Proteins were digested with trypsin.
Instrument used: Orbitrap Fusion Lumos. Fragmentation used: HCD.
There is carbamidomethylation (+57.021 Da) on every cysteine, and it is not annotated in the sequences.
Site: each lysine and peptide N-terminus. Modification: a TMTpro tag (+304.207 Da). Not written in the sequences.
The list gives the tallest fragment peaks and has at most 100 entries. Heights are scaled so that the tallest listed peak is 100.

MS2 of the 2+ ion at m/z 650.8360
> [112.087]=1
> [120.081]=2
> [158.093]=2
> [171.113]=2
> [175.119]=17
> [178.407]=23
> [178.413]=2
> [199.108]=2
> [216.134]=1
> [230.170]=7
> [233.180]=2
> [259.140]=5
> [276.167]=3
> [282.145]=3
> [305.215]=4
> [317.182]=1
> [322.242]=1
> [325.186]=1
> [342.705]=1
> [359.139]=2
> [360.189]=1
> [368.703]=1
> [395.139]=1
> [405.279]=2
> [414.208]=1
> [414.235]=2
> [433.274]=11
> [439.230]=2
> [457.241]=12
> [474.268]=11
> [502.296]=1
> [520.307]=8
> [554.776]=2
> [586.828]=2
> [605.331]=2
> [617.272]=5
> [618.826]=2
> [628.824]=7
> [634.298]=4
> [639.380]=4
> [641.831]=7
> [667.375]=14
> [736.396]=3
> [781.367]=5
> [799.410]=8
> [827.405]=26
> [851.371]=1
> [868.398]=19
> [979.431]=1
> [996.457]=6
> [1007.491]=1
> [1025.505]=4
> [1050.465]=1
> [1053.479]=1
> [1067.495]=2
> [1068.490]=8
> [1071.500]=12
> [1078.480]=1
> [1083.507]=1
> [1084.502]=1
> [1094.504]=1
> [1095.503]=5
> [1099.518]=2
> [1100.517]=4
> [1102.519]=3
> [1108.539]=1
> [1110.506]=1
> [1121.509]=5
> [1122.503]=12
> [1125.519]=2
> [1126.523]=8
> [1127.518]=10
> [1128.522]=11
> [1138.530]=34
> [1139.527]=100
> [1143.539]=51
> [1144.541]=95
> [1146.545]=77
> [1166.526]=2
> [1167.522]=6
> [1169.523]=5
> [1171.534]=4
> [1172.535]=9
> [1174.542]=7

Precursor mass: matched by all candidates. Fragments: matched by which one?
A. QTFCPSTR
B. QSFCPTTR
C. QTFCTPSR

B.

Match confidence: 99%
Peak assignments: 112.087 (immonium R-NH3); 120.081 (immonium F); 158.093 (y1-NH3); 175.119 (y1); 259.140 (y2-NH3); 276.167 (y2); 305.215 (tag ion); 359.139 (int. CPT); 360.189 (y3-NH3); 395.139 (int. SFC); 405.279 (a1); 433.274 (b1); 457.241 (y4-NH3); 474.268 (y4); 502.296 (b2-H2O); 520.307 (b2); 617.272 (y5-NH3); 634.298 (y5); 639.380 (a3); 641.831 (parent-H2O 2+); 667.375 (b3); 781.367 (y6); 799.410 (a4); 827.405 (b4); 851.371 (y7-NH3); 868.398 (y7); 1007.491 (b6-H2O); 1025.505 (b6); 1108.539 (b7-H2O)